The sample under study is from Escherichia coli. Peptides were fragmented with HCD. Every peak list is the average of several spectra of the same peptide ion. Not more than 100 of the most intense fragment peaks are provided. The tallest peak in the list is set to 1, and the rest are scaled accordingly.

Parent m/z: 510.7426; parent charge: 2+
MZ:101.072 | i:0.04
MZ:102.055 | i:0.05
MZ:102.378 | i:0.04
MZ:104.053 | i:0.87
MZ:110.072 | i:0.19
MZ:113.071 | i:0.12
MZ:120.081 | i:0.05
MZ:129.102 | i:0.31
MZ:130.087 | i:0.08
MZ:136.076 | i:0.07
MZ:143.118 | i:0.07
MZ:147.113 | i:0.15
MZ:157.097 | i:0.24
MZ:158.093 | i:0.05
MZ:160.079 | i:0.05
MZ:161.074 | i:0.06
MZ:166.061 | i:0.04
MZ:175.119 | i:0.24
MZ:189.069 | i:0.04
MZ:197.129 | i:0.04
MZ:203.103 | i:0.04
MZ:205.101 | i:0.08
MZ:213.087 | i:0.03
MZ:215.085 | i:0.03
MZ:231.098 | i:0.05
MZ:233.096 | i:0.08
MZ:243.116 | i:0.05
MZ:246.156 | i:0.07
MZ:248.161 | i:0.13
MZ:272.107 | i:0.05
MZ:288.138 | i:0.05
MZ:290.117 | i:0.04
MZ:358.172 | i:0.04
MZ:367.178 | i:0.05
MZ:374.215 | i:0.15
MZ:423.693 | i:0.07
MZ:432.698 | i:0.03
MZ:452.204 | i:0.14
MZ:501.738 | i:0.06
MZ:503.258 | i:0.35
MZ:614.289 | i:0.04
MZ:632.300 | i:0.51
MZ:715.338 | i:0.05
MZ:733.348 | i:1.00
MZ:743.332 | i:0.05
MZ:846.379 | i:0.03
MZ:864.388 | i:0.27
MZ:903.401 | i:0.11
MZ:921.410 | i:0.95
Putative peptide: VGMTEEQAR 0.99
Mods: none
Molecular formula: C40H69N13O16S
Calculated mass: 1019.4706 Da
Share of listed intensity explained: 84%
Cleavages seen: 8 of 8
Protein match: Probable pyridine nucleotide-disulfide oxidoreductase RclA (rclA, P77212)
Protein's organism: Escherichia coli
Peak annotations:
733.348 → y6
921.410 → y8
104.053 → immonium M
632.300 → y5
503.258 → y4
129.102 → a2
864.388 → y7
175.119 → y1
157.097 → b2
374.215 → y3
452.204 → y8-H2O^2+
903.401 → y8-H2O
233.096 → internal-MT
205.101 → internal-MT-CO
423.693 → y7-H2O^2+
246.156 → y2
501.738 → precursor-H2O^2+
161.074 → internal-GM-CO
231.098 → internal-TE
158.093 → y1-NH3
715.338 → y6-H2O
272.107 → internal-GMT-H2O
102.055 → immonium E
367.178 → y6^2+
288.138 → b3
101.072 → immonium Q
189.069 → internal-GM
290.117 → internal-GMT
358.172 → y6-H2O^2+
614.289 → y5-H2O
203.103 → internal-TE-CO
432.698 → y7^2+
213.087 → internal-TE-H2O
215.085 → internal-MT-H2O